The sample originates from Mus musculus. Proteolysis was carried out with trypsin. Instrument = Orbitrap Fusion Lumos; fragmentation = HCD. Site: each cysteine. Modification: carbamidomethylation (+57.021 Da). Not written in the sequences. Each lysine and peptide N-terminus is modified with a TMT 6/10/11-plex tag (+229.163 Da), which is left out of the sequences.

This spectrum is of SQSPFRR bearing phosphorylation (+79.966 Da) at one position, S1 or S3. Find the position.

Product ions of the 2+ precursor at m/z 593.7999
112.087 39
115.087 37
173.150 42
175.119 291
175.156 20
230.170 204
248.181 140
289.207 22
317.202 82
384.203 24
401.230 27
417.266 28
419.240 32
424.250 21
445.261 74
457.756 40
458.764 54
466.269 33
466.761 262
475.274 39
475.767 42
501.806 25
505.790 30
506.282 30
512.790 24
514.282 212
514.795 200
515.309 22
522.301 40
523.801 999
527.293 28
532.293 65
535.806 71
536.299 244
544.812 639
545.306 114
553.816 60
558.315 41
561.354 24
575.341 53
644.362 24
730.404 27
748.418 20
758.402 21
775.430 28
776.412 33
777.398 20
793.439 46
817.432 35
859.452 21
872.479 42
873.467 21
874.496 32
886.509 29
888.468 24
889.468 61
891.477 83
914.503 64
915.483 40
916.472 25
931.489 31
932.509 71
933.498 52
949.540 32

It is S3, and not S1, that fits b1 at 317.202 and b2 at 445.261. Site = S3; peptide = SQS[Phospho]PFRR.

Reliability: 0.98
Ion assignments: y1 (175.119), y4 (575.341), b1 (317.202), b2 (445.261), y4-NH3 (558.315), y5-H3PO4 (644.362), b3-H3PO4 (514.282), b5-H3PO4 (758.402), b6-H3PO4 (914.503), b6-H3PO4 2+ (457.756), a1 (289.207), a2 (417.266), precursor-H3PO4 2+ (544.812), PFR internal (401.230), imm R-NH3 (112.087), cleaved tag (230.170)